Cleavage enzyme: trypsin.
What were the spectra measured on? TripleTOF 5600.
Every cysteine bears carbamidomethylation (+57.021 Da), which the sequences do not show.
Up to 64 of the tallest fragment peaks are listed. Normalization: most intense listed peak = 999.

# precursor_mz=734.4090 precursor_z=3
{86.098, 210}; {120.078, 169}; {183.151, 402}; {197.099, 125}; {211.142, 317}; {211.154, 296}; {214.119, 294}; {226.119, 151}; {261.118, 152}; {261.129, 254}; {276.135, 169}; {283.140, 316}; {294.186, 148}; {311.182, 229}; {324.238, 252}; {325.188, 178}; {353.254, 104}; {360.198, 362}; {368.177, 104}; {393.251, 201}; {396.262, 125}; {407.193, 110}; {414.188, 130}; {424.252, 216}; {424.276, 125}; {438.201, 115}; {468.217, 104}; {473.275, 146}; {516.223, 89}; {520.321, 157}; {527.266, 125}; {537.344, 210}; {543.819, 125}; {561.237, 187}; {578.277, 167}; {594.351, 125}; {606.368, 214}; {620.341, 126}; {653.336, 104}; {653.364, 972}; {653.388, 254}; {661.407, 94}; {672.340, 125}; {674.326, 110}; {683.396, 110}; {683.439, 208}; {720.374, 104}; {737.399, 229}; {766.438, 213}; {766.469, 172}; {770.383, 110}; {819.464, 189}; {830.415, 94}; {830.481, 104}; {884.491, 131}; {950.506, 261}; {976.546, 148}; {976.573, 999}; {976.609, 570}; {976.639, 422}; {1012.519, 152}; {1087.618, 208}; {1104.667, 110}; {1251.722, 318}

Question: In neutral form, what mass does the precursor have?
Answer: Taking the proton mass 1.00728 off the m/z and then multiplying by 3 gives 2200.205 Da.

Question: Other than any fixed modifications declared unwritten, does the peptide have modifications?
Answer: No modification to report.

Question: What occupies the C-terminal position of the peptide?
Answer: Lysine (K).

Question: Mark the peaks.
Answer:
L/I immonium 86.098
F immonium 120.078
b2 214.119
internal GPQ 283.140
y2 294.186
internal NPI 325.188
y3 393.251
a4 396.262
b4 424.252
internal LPYV 473.275
b5-17 520.321
b5 537.344
b6 594.351
y5 653.364
y6 766.438
b8 819.464
b9 950.506
y8 976.573
y9-17 1087.618
y9 1104.667
y10 1251.722

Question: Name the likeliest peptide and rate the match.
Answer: {"VNPILGPQMFQPILPYVFK": "99%"}

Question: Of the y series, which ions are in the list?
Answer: y2, y3, y5, y6, y8, y9 and y10.